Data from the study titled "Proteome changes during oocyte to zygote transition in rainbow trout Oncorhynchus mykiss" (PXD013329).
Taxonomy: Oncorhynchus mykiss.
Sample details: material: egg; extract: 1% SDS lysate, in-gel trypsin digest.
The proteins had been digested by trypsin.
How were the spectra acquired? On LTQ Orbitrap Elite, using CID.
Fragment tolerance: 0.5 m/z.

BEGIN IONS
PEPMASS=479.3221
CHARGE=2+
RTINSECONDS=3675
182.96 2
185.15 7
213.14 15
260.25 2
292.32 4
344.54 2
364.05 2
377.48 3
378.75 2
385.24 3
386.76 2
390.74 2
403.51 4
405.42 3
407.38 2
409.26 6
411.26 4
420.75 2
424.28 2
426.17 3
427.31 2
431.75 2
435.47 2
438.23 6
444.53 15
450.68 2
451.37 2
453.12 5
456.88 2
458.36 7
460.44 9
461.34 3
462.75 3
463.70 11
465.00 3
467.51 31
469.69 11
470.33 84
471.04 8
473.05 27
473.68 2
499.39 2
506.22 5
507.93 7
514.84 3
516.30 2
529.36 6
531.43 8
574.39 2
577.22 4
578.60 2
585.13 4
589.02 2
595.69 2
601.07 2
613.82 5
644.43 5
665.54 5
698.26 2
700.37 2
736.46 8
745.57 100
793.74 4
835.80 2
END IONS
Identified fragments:
* 460.44 = y4
* 531.43 = y5 +A
* 644.43 = y6 +L
* 745.57 = y7 +T
* 213.14 = b2 +VI
* 409.26 = b4-H2O
* 185.15 = a2
* 470.33 = parent-H2O++
* 461.34 = y4 M+1
ID: VITLASILK (prob. 99%)
Calculated mass: 956.6270 Da; Precursor error: +2.7 ppm